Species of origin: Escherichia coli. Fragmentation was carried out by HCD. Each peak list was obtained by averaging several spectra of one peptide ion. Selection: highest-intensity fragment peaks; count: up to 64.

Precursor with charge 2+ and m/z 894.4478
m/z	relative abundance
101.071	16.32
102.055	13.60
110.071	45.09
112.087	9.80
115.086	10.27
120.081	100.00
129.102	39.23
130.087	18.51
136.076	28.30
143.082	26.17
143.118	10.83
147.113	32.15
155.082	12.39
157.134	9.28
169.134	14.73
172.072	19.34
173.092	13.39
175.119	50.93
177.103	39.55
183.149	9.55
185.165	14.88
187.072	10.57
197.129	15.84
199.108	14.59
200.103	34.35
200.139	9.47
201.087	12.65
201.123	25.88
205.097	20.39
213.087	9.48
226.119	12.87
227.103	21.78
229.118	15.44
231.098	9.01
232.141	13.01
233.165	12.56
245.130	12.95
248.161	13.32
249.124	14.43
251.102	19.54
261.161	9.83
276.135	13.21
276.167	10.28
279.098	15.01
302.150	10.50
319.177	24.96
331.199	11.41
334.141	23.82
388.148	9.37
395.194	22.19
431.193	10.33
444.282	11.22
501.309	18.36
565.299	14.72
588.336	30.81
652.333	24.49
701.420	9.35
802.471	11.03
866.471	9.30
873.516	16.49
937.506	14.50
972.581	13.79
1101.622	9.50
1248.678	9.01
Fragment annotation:
147.113	y1 +K
248.161	y2 +T
395.194	y3 +M[Oxidation]
565.299	y5 +GL
652.333	y6 +S
866.471	y8 +TI
937.506	y9 +A
143.082	b2 +AA
200.103	b3 +G
129.102	y1-18
130.087	y1-17
331.199	y3-64
444.282	y4-64
501.309	y5-64
588.336	y6-64
701.420	y7-64
802.471	y8-64
873.516	y9-64
972.581	y10-64
1101.622	y11-64
1248.678	y12-64
115.086	a2
276.135	int(AGF)
334.141	int(GFE)
102.055	immonium E
120.081	immonium F
Sequence: AAGFEFEVATISGLM[Oxidation]TK, 0.99
PTMs: oxidation on M15
Elemental formula: C80H126N18O26S
Calculated monoisotopic mass: 1786.8811 Da
Explained intensity: 46%
Backbone bonds with an ion: 9 of 16
Taxon: Escherichia coli